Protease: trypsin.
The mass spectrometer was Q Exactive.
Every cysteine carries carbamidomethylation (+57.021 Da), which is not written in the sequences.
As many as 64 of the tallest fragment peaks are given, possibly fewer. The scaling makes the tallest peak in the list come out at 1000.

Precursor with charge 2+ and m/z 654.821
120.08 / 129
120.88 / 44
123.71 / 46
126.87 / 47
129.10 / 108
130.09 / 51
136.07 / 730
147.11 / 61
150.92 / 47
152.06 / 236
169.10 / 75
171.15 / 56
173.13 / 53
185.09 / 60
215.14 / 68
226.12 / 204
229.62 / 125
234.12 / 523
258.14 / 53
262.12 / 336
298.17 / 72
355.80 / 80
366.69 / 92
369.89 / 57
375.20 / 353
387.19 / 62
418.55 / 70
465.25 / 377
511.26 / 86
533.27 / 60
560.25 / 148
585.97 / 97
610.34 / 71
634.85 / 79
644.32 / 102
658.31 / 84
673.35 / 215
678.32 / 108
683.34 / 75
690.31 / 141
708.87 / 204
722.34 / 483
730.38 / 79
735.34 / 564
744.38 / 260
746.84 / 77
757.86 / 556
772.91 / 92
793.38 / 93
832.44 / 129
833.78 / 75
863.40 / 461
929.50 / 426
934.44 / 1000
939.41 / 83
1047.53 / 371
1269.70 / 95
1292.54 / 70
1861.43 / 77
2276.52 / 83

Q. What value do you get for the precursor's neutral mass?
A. 1307.627 Da [(m/z − 1.00728) × 2].

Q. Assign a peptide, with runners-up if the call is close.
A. NFIAQGPYENR (99%)

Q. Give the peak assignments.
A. y5 = 678.32; y6 +G = 735.34; y7 +Q = 863.40; y8 +A = 934.44; y9 +I = 1047.53; b2 +NF = 262.12; b3 +I = 375.20; a2 = 234.12; F immonium = 120.08

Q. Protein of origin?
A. V-type proton ATPase subunit B, brain isoform (ATP6V1B2, P21281), residues 461 to 471.

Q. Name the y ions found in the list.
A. y5, y6, y7, y8 and y9.

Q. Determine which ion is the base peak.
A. What appears at m/z 934.44 is y8, namely the last 8 residues (AQGPYENR), charge 1+.

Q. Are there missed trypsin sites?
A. Count: 0.